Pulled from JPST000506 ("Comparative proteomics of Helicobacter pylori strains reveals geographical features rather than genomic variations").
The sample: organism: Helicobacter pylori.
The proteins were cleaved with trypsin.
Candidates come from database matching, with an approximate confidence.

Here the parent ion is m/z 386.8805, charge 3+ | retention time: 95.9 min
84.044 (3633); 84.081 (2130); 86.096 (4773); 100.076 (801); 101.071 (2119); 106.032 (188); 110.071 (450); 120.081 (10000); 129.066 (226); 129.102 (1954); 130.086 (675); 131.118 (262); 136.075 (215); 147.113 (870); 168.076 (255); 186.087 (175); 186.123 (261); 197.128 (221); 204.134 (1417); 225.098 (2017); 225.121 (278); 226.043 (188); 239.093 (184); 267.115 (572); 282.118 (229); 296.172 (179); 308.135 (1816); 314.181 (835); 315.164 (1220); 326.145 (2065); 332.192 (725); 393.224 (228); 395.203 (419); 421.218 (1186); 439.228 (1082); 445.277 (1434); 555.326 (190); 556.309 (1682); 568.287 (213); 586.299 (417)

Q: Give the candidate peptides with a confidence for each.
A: SHTIFQLQGK
Confidence in the match: 0.99
Could also be: nothing close

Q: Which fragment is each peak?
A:
| m/z | ion |
|---|---|
| 147.11 | y1 |
| 204.13 | y2 |
| 332.19 | y3 |
| 445.28 | y4 |
| 225.10 | b2 |
| 326.15 | b3 |
| 439.23 | b4 |
| 586.30 | b5 |
| 129.10 | y1-H2O |
| 130.09 | y1-NH3 |
| 186.12 | y2-H2O |
| 314.18 | y3-H2O |
| 315.16 | y3-NH3 |
| 556.31 | y5-NH3 |
| 308.14 | b3-H2O |
| 421.22 | b4-H2O |
| 568.29 | b5-H2O |
| 186.09 | internal QG |
| 84.04 | immonium Q-NH3 |
| 84.08 | immonium K-NH3 |
| 86.10 | immonium L/I |
| 101.07 | immonium Q |
| 110.07 | immonium H |
| 120.08 | immonium F |

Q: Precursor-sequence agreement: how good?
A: We calculate m/z 386.8804, so the error is +0.3 ppm.